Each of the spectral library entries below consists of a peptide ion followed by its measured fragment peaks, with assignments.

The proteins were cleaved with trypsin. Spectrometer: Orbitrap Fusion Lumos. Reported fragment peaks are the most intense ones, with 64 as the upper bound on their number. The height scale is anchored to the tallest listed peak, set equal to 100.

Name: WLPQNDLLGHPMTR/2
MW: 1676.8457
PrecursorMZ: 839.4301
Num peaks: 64
101.071 17 Imm-Q
110.071 10 Imm-H
115.086 7
130.065 5
136.076 11
145.097 12
159.091 5 Imm-W
169.133 6
173.092 8
175.119 7 y1
183.113 4
187.086 4
197.128 5
198.124 8 int PQ-CO
200.103 4
200.141 13
226.118 25 int PQ
227.153 4
228.134 4
255.149 21
272.176 31 a2
276.166 3 y2
283.141 13
300.170 4 b2
301.150 15
307.143 8
340.162 7 int PQN
378.181 8
400.218 6
438.161 5
455.187 23 int PQND
487.233 8 y4-NH3
504.259 61 y4
540.277 7
551.245 4
568.271 8 int PQNDL
624.297 4 y5-NH3
628.318 5
641.319 19 y5
698.340 60 y6
800.412 4
811.422 36 y7
835.349 4
847.440 8
873.497 4
875.435 14
924.506 34 y8
937.464 4
1022.510 3 y9-NH3
1031.470 4
1039.532 18 y9
1136.551 8 y10-NH3
1153.576 49 y10
1201.669 3
1264.613 14 y11-NH3
1281.637 12 y11
1292.608 4
1292.618 6
1325.608 5
1325.618 4
1343.652 18
1361.665 15 y12-NH3
1378.686 100 y12
1521.728 15
Probability correct: 99%

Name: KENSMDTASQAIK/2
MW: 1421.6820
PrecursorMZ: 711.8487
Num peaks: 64
101.071 5 Imm-Q
101.107 8 a1
129.102 85 y1-H2O
130.086 19 y1-NH3
147.113 40 y1
175.119 14
213.124 5
216.098 10 int SQ
222.125 5
240.134 29 b2-H2O
241.118 5 b2-NH3
257.162 5
258.145 11 b2
260.196 24 y2
287.134 9 int ASQ
326.147 14
331.233 19 y3
355.162 8 b3-NH3
372.190 6 b3
411.236 7
439.237 11
442.268 5 y4-NH3
459.219 9 b4
459.295 6 y4
482.215 5
482.706 9 b9++
514.264 5
537.732 7 b10-H2O++
538.226 5 b10-NH3++
538.305 7
546.323 21 y5
558.340 6
574.252 7
590.261 5 b5
617.359 12 y6
702.847 9 p-H2O++
705.286 20 b6
718.408 31 y7
774.327 5
788.322 8 b7-H2O
806.332 14 b7
833.437 35 y8
859.359 17 b8-H2O
859.372 5
877.369 18 b8
878.384 6
946.390 27 b9-H2O
964.463 27 y9
1051.501 19 y10
1092.458 10 b10
1093.489 5
1145.485 6 b11-H2O
1146.469 9 b11-NH3
1148.537 6 y11-NH3
1163.493 38 b11
1163.511 14
1165.546 49 y11
1276.577 11 b12
1277.564 10 y12-NH3
1294.597 24 y12
1295.584 14
1304.550 6
1405.666 30
1421.686 100
Probability correct: 99%

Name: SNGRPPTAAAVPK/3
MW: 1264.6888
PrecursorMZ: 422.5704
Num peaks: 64
104.053 5
106.049 4
110.071 10
115.050 10
115.086 4
129.102 37 y1-H2O
130.086 6 y1-NH3
143.082 4
147.113 19 y1
155.118 54
157.060 13
157.134 8
175.119 30
185.055 5 b2-NH3
187.144 14
197.103 5
199.592 4 b4-NH3++
202.082 7 b2
203.121 30
205.116 20
214.119 5 int AAA
226.155 17 y2-H2O
231.116 5
233.113 4
244.165 100 y2
248.119 9 b5-NH3++
295.151 9
312.178 11
324.165 4
343.234 5 y3
398.177 13 b4-NH3
414.268 6 y4
415.204 4 b4
482.283 64
485.306 9 y5
495.231 4 b5-NH3
500.283 15
501.285 23
509.277 7
556.341 6 y6
593.315 6
594.308 7
594.316 8
595.316 9
611.325 83
613.330 55
628.373 5
629.378 14
629.383 6
659.317 6
675.320 5
708.348 4
722.391 11
743.369 8
744.367 83
793.465 26
821.459 16
822.475 8
836.433 5
873.460 4
907.507 13
918.490 4
935.508 11
1064.612 11 y11
Probability correct: 99%

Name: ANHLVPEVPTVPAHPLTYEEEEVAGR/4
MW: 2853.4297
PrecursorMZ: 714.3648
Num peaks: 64
110.071 46 Imm-H
120.081 12
129.102 8
130.086 8
147.113 8
158.092 16 a2
166.061 12
175.119 83 y1
181.097 15 int PT-H2O
199.107 11 int PT
203.118 7
219.080 9
227.103 12 int PE
233.166 9
235.119 41 int HP
247.074 8
251.121 25
261.159 21
279.115 66
280.163 15
303.178 10 y3
305.159 80
318.111 7
322.187 10
323.147 31 b3
324.659 7
392.199 22
393.201 31
402.247 10 y4
408.234 7 a4
418.246 24
419.250 34
436.227 45 b4
512.274 9
531.288 7 y5
535.297 80 b5
603.323 14 int PTVPAH
648.307 11 y11++
660.330 15 y6
679.342 13
696.377 17
697.357 96
730.405 9
733.398 8 a7
761.395 60 b7
789.372 14 y7
860.465 16 b8
893.465 21
898.418 9
898.940 11 y16++
918.413 7 y8
954.962 9
955.478 7
1012.467 7
1182.537 16 y10
1392.661 94 y12
1483.757 9
1511.712 14 y13-H2O
1529.721 8 y13
1697.811 100 y15
1798.880 8
1897.919 9 y17
1977.975 9 y18-NH3
1994.979 54 y18
Probability correct: 99%